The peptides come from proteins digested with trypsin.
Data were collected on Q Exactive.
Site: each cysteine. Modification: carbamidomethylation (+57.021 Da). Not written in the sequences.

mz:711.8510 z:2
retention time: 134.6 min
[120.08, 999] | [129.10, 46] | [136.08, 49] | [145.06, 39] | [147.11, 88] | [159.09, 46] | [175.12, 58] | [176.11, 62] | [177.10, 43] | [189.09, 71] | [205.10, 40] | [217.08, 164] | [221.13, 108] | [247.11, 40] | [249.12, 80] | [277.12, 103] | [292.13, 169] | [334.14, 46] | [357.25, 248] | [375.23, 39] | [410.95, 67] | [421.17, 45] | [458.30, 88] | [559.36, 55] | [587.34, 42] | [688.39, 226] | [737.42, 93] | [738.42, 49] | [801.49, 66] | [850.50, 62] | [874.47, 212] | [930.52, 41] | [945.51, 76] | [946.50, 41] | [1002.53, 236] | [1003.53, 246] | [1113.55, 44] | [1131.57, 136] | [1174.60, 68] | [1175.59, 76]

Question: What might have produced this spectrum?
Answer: SGFEGAWTETPLK
Posterior probability: 0.99

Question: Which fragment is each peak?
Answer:
* 120.08 = immonium F
* 129.10 = y1-H2O
* 145.06 = b2
* 147.11 = y1
* 159.09 = immonium W
* 177.10 = internal-GF-CO
* 205.10 = internal-GF
* 249.12 = internal-FE-CO
* 277.12 = internal-FE
* 292.13 = b3
* 334.14 = internal-GFE
* 357.25 = y3
* 421.17 = b4
* 458.30 = y4
* 587.34 = y5
* 688.39 = y6
* 874.47 = y7
* 945.51 = y8
* 1002.53 = y9
* 1003.53 = y9 isotope
* 1113.55 = y10-H2O
* 1131.57 = y10

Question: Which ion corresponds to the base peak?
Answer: The annotation at m/z 120.08 is immonium F, which stands for the immonium ion of phenylalanine.

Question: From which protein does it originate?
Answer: Ascorbate peroxidase (THAPSDRAFT_38724, B8CFA9, Thalassiosira pseudonana), residues 173 to 185.

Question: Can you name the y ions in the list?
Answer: y1, y3, y4, y5, y6, y7, y8, y9 and y10.

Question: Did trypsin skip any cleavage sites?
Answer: It has none.